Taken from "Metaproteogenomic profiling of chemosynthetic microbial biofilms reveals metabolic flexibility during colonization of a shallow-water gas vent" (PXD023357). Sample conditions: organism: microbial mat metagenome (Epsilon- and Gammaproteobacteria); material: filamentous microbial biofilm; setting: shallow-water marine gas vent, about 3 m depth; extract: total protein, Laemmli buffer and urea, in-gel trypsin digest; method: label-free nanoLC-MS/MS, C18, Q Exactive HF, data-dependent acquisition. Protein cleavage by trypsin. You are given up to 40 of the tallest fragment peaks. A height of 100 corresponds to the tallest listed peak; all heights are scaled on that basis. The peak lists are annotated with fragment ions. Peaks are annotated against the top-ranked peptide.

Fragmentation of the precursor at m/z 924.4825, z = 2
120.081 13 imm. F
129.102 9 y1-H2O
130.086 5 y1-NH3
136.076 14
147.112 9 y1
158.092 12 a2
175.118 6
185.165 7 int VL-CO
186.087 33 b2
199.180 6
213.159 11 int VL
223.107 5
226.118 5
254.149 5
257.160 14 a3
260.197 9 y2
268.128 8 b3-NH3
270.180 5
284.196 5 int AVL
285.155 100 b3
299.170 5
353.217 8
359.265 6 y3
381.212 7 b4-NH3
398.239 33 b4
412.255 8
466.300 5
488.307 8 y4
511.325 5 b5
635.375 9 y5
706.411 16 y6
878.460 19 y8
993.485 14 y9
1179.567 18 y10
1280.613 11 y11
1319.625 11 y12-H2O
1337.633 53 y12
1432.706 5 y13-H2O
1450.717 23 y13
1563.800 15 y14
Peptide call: NAVLLGTWDGN(deam)AFEVIK
ID confidence: 0.98
Modifications: deamidation on N11
Elemental formula: C85H130N20O26
Theoretical neutral mass: 1846.9465 Da
Precursor error: +2.1 ppm
Backbone bonds with an ion: 14 of 16
Residues the ladder does not order: N1-A2, G10-N11